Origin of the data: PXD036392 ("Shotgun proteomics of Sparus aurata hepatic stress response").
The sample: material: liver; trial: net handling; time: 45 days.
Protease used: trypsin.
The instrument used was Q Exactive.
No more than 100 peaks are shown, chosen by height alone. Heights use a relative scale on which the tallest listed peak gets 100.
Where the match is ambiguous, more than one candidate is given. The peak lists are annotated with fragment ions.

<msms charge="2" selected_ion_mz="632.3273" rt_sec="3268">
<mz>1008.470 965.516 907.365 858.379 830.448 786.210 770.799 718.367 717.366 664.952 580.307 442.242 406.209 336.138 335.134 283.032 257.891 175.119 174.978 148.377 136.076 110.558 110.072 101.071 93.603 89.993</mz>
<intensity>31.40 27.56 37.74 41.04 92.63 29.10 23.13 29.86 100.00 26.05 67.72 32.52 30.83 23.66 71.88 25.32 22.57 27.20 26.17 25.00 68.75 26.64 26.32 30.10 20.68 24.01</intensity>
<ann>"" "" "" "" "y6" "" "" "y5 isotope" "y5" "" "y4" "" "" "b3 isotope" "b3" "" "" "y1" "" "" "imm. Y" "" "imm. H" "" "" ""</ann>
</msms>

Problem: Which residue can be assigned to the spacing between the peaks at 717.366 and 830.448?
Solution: The match is leucine or isoleucine (L/I): gap 113.082, residue mass 113.084.

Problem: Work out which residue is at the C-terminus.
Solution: R, that is, arginine.

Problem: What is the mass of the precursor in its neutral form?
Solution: From (m/z − 1.00728) × 2 we get 1262.640 Da.

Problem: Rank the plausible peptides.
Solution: YGNVIHLYER
How sure: high, 99%

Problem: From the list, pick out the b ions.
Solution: b3.